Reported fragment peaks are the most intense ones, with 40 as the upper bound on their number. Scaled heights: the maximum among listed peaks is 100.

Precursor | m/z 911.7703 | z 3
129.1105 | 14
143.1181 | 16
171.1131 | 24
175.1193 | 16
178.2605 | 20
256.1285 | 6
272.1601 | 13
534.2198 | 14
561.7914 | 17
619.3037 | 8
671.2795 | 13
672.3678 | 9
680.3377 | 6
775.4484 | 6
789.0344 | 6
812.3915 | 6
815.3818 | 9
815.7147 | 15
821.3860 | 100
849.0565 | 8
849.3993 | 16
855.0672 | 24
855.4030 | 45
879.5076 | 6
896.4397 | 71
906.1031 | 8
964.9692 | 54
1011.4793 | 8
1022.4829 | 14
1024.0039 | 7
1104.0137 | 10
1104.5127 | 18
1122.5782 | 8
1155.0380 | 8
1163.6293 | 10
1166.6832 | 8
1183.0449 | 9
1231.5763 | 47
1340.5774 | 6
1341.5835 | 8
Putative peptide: AVTPGTYDHPAASVEDMYRPELSAR
Assignment confidence: 0.99
Mods: none; Calculated mass: 2732.2864 Da; Share of listed intensity explained: 77%; Bonds covered: 12 of 24; Protein match: Hypothetical conserved protein (RHE_PE00010, Q2K005); Position in protein: 1786-1810; Species: Rhizobium etli; Neutral mass: 2732.289 Da; Order not fixed by the main ion series: A1-V2, G5-T6, P10-A11, A12-E15, M17-R19, P20-A24
Fragment annotation:
175.1193 → y1
672.3678 → y6
1122.5782 → y9
561.7914 → y9²⁺
619.3037 → y10²⁺
812.3915 → y14²⁺
896.4397 → y16²⁺
964.9692 → y17²⁺
1022.4829 → y18²⁺
1104.0137 → y19²⁺
1183.0449 → y21²⁺
1231.5763 → y22²⁺
821.3860 → y22³⁺
855.0672 → y23³⁺
171.1131 → b2
272.1601 → b3
143.1181 → a2
906.1031 → p-NH3³⁺
256.1285 → TPG internal
534.2198 → PGTYD internal
671.2795 → PGTYDH internal
855.4030 → y23³⁺ iso1
1104.5127 → y19²⁺ iso1

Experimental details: This one is from Rhizobium etli CFN 42. Sample conditions: strain: CFN42; material: free-living cells; setting: free-living culture; time: 6 h growth; medium: minimal medium with ammonium chloride and succinate. The proteins were cleaved with trypsin. Spectra from LTQ, fragmentation method HCD.